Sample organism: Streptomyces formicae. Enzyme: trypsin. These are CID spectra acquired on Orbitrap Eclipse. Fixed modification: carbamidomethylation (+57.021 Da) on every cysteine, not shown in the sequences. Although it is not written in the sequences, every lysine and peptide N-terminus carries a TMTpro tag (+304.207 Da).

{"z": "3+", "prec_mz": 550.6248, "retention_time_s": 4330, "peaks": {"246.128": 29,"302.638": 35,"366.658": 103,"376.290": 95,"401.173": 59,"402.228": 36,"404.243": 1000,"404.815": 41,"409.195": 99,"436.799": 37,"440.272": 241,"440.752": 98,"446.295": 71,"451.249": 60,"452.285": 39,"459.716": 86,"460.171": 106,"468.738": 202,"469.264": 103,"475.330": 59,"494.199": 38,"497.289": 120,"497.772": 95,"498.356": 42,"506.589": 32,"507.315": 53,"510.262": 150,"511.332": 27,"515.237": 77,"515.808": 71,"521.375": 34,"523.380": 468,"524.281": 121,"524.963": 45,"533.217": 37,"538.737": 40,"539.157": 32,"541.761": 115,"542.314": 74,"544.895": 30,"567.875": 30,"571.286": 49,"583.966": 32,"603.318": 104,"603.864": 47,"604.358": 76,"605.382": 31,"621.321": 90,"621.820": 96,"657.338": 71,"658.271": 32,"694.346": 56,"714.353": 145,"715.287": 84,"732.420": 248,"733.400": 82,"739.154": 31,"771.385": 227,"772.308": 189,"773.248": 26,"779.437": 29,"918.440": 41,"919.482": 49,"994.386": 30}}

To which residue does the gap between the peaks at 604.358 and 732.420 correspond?
It works out to 128.062, which fits glutamine (Q) (residue mass 128.059).

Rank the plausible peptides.
AVEQFGGFTYAR (confidence 0.99)

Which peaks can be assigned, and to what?
510.262 = y4, 657.338 = y5, 714.353 = y6, 771.385 = y7, 918.440 = y8, 459.716 = y8++, 475.330 = b2, 604.358 = b3, 732.420 = b4, 515.237 = y9-NH3++, 919.482 = b6-NH3

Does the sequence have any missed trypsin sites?
None.

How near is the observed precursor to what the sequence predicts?
The theoretical value, m/z 550.6251, yields a relative error of -0.5 ppm.

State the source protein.
Membrane protein (KY5_3837, A0A291QBM4), residues 271 to 282.